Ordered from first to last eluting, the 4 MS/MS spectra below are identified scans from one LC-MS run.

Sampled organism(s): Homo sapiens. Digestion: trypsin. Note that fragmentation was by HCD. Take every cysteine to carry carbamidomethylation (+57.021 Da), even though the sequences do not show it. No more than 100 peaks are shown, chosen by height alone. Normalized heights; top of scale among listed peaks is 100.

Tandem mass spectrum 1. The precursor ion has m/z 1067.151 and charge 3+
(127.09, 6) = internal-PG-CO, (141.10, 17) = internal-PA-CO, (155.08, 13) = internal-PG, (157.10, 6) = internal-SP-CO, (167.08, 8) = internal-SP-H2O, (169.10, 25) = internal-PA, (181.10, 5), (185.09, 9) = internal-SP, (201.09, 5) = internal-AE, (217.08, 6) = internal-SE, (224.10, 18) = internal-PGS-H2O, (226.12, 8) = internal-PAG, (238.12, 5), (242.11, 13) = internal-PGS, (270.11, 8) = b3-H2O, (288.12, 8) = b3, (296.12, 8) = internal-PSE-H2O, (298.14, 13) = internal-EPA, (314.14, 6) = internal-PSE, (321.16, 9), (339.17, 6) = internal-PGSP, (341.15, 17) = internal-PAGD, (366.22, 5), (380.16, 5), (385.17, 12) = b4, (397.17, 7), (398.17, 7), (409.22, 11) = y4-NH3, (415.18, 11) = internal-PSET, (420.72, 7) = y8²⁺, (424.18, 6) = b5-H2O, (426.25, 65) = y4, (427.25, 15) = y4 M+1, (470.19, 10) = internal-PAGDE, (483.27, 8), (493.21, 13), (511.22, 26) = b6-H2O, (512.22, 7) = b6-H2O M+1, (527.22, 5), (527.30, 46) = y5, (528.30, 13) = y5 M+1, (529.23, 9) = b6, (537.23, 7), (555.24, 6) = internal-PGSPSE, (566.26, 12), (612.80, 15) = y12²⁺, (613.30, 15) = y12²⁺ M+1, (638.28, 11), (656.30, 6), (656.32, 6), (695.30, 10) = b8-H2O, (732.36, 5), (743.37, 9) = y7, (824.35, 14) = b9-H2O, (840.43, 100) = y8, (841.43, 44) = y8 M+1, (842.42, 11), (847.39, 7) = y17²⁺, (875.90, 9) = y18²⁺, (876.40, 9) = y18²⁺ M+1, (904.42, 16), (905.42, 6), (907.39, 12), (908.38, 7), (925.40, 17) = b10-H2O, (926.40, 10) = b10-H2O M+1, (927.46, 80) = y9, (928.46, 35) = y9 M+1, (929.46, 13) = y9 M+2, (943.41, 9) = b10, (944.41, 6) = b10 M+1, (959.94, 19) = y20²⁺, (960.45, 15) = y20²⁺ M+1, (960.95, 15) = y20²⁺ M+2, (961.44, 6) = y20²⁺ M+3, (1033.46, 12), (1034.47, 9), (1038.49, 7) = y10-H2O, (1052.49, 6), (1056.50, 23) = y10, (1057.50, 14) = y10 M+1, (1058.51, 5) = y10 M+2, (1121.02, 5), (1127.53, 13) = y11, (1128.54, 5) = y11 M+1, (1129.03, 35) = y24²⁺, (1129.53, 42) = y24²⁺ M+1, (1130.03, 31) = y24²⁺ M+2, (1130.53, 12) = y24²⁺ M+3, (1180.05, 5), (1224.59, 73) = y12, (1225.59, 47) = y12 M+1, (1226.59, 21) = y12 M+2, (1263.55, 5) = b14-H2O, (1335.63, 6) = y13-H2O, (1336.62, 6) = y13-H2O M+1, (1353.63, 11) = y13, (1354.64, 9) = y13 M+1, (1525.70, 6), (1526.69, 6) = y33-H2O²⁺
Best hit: EGTPGSPSETPGPSPAGPAGDEPAESPSETPGPR
Reliability: 99%
Could also be: nothing close
Chemical formula: C133H203N37O55
Bonds covered: 16 of 33

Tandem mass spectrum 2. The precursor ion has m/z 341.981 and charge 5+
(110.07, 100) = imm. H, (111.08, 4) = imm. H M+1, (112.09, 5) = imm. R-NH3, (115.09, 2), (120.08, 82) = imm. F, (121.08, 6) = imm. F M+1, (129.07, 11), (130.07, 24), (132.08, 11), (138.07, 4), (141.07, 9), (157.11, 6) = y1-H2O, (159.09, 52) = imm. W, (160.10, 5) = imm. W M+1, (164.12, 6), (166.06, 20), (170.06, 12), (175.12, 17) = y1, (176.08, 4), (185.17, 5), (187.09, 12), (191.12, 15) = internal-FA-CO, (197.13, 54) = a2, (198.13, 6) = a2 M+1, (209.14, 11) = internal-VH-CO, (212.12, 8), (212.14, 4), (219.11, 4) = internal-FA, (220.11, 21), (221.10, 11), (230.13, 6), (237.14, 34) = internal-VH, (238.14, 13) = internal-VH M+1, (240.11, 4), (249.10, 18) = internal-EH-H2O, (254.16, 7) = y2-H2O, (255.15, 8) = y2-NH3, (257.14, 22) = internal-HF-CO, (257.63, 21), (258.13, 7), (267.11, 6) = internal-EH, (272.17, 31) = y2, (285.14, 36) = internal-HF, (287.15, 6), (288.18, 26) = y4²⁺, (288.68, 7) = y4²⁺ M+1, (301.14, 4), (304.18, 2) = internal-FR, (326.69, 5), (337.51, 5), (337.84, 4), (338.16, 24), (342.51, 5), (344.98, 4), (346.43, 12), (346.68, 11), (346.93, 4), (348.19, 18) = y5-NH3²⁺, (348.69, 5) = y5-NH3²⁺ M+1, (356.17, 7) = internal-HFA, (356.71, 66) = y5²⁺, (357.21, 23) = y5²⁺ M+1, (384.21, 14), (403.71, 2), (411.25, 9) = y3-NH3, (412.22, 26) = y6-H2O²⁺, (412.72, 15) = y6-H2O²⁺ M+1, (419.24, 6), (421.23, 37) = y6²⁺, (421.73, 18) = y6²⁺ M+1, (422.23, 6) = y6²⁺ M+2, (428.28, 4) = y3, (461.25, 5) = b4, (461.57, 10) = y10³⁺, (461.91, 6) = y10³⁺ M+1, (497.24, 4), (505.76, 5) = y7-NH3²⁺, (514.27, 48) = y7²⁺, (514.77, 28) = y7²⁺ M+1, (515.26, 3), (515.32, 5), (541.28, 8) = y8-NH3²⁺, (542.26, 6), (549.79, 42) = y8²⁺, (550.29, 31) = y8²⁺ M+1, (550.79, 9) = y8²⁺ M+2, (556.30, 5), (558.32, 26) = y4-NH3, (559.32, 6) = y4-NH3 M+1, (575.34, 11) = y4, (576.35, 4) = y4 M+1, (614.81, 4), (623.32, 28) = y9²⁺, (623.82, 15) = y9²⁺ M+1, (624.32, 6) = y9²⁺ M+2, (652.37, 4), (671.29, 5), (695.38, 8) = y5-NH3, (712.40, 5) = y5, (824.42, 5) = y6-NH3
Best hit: [-17.0265]-QLVHFAWEHFRPR
Reliability: 99%
Could also be: nothing close
Chemical formula: C82H112N24O17
Bonds covered: 10 of 12

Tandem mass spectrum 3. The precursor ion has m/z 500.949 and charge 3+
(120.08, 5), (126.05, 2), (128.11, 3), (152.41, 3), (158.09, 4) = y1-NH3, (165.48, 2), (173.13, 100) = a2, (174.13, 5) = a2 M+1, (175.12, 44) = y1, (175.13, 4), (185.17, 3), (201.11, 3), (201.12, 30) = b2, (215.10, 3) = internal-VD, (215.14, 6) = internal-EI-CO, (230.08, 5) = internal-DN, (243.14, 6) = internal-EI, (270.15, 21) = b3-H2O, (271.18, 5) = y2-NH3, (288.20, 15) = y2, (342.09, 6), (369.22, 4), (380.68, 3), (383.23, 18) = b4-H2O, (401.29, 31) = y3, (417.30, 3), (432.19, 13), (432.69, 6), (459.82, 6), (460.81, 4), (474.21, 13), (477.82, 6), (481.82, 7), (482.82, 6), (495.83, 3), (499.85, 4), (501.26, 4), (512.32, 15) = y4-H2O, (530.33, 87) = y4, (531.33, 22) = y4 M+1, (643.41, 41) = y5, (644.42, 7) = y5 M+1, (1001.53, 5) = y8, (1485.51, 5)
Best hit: SLSLVDNEIELLR
Reliability: 99%
Could also be: nothing close
Chemical formula: C65H113N17O23
Bonds covered: 7 of 12

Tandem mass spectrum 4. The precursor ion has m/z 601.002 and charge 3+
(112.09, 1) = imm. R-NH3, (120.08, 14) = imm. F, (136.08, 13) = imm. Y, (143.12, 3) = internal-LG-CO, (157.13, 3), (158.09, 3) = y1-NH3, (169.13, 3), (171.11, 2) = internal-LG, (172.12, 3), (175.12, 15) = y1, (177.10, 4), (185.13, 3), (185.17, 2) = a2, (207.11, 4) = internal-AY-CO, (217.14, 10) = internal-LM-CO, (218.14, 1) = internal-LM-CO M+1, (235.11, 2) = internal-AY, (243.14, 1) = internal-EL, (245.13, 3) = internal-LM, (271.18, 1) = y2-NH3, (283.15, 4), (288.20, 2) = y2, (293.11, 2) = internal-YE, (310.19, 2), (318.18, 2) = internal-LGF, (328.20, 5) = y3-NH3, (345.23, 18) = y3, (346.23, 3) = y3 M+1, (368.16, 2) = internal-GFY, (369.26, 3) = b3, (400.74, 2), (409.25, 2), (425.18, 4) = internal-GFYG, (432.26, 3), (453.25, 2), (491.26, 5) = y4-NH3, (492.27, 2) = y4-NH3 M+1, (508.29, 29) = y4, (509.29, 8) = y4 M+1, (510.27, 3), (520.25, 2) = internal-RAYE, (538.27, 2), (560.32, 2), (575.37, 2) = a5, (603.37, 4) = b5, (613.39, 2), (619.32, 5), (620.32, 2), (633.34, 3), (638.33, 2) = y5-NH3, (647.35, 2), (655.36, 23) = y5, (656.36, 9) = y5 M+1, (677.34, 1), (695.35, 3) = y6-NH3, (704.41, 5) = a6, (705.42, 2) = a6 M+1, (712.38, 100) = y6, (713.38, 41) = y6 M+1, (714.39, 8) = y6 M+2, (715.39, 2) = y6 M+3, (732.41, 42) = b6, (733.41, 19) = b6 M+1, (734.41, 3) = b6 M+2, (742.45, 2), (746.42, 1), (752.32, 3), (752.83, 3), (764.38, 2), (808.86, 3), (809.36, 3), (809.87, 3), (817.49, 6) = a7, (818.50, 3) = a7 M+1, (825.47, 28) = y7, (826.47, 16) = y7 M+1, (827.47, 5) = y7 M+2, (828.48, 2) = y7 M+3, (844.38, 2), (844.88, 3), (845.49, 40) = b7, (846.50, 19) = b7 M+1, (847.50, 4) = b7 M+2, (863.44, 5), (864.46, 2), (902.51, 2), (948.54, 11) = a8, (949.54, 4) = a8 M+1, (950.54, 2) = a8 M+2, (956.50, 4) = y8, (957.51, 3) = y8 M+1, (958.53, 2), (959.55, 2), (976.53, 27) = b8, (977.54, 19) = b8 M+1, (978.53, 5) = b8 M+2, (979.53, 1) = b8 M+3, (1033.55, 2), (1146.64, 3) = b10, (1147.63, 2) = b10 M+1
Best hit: LVRAYELMLGFYGIR
Reliability: 99%
Could also be: nothing close
Chemical formula: C85H133N21O20S
Bonds covered: 11 of 14